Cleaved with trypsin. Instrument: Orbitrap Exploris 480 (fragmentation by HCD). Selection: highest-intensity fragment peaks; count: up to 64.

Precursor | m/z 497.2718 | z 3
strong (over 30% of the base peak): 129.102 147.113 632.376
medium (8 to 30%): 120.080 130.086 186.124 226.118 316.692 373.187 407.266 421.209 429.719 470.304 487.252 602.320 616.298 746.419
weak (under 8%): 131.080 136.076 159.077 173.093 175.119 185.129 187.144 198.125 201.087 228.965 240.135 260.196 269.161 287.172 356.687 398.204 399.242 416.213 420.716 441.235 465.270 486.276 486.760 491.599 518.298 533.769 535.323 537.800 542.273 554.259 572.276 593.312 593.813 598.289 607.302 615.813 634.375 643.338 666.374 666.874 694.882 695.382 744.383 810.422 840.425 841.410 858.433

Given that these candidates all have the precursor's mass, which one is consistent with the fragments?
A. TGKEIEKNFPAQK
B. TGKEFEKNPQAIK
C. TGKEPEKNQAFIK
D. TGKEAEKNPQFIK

Chosen: D (TGKEAEKNPQFIK). Matches (b and y ions) = 8 for A, 10 for B, 12 for C and 21 for D.

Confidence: high
Fragment annotation: 129.102 (y1-H2O); 632.376 (y5); 147.113 (y1); 130.086 (y1-NH3); 373.187 (internal PQF); 316.692 (y5^2); 226.118 (internal PQ); 616.298 (b6); 186.124 (internal GK); 120.080 (F immonium); 746.419 (y6); 487.252 (b5); 602.320 (y10^2); 407.266 (y3); 429.719 (b8^2); 421.209 (b8-NH3^2); 416.213 (b4); 744.383 (b7); 159.077 (b2); 593.813 (y10-NH3^2); 593.312 (y10-H2O^2); 695.382 (y12^2 iso1); 131.080 (a2); 491.599 (precursor-NH3^3); 260.196 (y2); 542.273 (b10^2); 598.289 (b6-H2O); 694.882 (y12^2); 533.769 (b10-NH3^2); 615.813 (b11^2); 398.204 (b4-H2O); 535.323 (y4); 198.125 (internal PQ-CO); 420.716 (b8-H2O^2); 518.298 (y4-NH3); 201.087 (internal EA); 840.425 (b8-H2O); 173.093 (internal EA-CO); 841.410 (b8-NH3); 537.800 (y9^2); 858.433 (b8); 287.172 (b3); 666.874 (y11^2 iso1); 607.302 (b11-NH3^2); 666.374 (y11^2); 269.161 (b3-H2O)